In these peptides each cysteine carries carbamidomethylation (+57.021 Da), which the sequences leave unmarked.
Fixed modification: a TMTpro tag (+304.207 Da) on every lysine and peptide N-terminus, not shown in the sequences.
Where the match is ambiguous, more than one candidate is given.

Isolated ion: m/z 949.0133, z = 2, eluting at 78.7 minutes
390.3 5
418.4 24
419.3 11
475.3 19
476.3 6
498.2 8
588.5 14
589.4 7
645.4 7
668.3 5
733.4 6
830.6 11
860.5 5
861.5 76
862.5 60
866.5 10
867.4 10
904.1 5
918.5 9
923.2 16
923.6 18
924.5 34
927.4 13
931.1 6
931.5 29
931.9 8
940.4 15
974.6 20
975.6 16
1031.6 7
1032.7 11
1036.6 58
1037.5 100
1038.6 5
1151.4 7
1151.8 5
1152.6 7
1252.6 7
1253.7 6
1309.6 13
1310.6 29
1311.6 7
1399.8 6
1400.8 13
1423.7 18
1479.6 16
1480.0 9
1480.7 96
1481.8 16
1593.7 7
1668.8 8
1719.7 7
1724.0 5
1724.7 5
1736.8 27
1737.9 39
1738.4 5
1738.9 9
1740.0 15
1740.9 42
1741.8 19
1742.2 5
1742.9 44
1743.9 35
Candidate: IGLGTDIGPTGICYR, 99%
Modified residues: only the fixed ones
Molecular formula: C77[13C]7H138N20[15N]2O25S
Mass error: +1.1 ppm
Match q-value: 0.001
Peptide ends: one end was not made by the enzyme
Peak identities:
390.3 5 a1
418.4 24 b1
419.3 11 n/a
475.3 19 b2
476.3 6 b2 isotope
498.2 8 y3
588.5 14 b3
589.4 7 n/a
645.4 7 b4
668.3 5 y5
733.4 6 n/a
830.6 11 n/a
860.5 5 n/a
861.5 76 b6
862.5 60 n/a
866.5 10 y7
867.4 10 n/a
904.1 5 n/a
918.5 9 n/a
923.2 16 n/a
923.6 18 y8
924.5 34 n/a
927.4 13 n/a
931.1 6 n/a
931.5 29 n/a
931.9 8 n/a
940.4 15 n/a
974.6 20 b7
975.6 16 n/a
1031.6 7 b8
1032.7 11 n/a
1036.6 58 y9
1037.5 100 n/a
1038.6 5 n/a
1151.4 7 y10
1151.8 5 n/a
1152.6 7 n/a
1252.6 7 y11
1253.7 6 y11 isotope
1309.6 13 y12
1310.6 29 n/a
1311.6 7 n/a
1399.8 6 b12
1400.8 13 n/a
1423.7 18 n/a
1479.6 16 y14
1480.0 9 n/a
1480.7 96 n/a
1481.8 16 n/a
1593.7 7 n/a
1668.8 8 n/a
1719.7 7 n/a
1724.0 5 n/a
1724.7 5 n/a
1736.8 27 n/a
1737.9 39 n/a
1738.4 5 n/a
1738.9 9 n/a
1740.0 15 n/a
1740.9 42 n/a
1741.8 19 n/a
1742.2 5 n/a
1742.9 44 n/a
1743.9 35 n/a

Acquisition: The biological source of the sample is Streptomyces formicae. Experimental condition: material: whole-cell biomass; medium: SFM agar; time: 5 days growth. Protease used: trypsin. Acquisition: CID on Orbitrap Eclipse. Fragments were measured at unit resolution, so match them within 0.5 m/z.